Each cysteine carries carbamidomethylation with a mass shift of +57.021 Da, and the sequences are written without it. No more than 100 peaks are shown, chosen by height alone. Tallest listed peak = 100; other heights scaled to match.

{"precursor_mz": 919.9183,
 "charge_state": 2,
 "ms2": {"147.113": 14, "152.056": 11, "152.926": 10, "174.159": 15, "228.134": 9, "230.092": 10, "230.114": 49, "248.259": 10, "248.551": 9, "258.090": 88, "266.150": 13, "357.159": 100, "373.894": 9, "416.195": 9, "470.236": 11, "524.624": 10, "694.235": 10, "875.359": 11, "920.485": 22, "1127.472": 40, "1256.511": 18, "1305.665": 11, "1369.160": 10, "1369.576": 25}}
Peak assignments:
- y1, 147.11
- y11, 1127.47
- y12, 1256.51
- y13, 1369.58
- b2, 258.09
- b3, 357.16
- b4, 470.24
- a2, 230.09
Leading candidate: PCVILEGAAFESDGDMK 90%
Formula: C78H123N19O28S2
Theoretical neutral mass: 1837.8226 Da
Precursor mass error: -0.3 ppm
Backbone bonds with an ion: 6 of 16
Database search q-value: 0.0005
Protein: Ribosome production factor 2 homolog (Y54E10A.10, Q9N3F0)
Location: 138-154
Neutral mass: 1837.822 Da

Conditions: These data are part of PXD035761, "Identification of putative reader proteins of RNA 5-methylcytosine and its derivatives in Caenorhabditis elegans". The sample was sourced from Caenorhabditis elegans. The peptides come from proteins digested with trypsin. Data were collected on Q Exactive. Multiply charged fragments may be listed at their singly charged m/z, since the data were charge-deconvoluted.